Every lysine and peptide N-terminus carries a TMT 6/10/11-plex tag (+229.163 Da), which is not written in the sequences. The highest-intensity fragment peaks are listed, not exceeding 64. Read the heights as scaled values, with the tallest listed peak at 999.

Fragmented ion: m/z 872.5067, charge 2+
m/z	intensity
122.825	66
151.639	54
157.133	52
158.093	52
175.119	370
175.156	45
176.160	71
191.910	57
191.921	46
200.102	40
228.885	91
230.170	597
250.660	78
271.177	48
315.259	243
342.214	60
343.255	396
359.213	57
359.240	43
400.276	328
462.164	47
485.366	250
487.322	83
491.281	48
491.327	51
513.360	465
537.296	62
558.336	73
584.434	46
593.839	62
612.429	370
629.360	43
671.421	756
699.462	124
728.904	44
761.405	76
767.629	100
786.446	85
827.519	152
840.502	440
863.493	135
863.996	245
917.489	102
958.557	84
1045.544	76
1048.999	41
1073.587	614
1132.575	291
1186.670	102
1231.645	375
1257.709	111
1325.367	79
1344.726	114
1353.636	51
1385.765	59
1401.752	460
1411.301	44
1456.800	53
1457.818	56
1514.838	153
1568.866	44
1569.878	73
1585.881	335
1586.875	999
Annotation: 175.119 y1 +R | 359.240 y3 +AI | 558.336 y5 +AQ | 671.421 y6 +L | 786.446 y7 +D | 917.489 y8 +M | 1045.544 y9 +Q | 1132.575 y10 +S | 1231.645 y11 +V | 1344.726 y12 +I | 1401.752 y13 +G | 343.255 b1 +L | 400.276 b2 +G | 513.360 b3 +I | 612.429 b4 +V | 699.462 b5 +S | 827.519 b6 +Q | 958.557 b7 +M | 1073.587 b8 +D | 1186.670 b9 +L | 1257.709 b10 +A | 1385.765 b11 +Q | 1456.800 b12 +A | 1569.878 b13 +I | 158.093 y1-NH3 | 271.177 y2-NH3 | 342.214 y3-NH3 | 315.259 a1 | 485.366 a3 | 584.434 a4 | 863.493 parent-H2O²⁺ | 863.996 parent-NH3²⁺ | 200.102 internal AQ | 462.164 internal SQMD | 230.170 cleaved tag
Proposed peptides:
1. LGIVSQMDLAQAIR | 99%
Modified residues: only the fixed ones; Elemental formula: C73[13C]4H135N20[15N]O22S; Calculated mass: 1742.9916 Da; Precursor mass error: +4.2 ppm; Intensity explained: 68%; Bonds covered: 13 of 13

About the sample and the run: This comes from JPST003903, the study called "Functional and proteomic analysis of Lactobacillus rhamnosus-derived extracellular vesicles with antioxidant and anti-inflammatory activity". The sample under study is from Lacticaseibacillus rhamnosus. Conditions of this sample: strain: BS-Pro-8 (KCTC 15876BP); material: bacterial vesicles (extracellular vesicles and cell-derived vesicles, pooled); method: TMT 6-plex, nano-LC C18, Orbitrap Exploris 480; tmt channels: extracellular vesicles and cell-derived vesicles. Digestion enzyme: trypsin. Precursor fragmentation: HCD.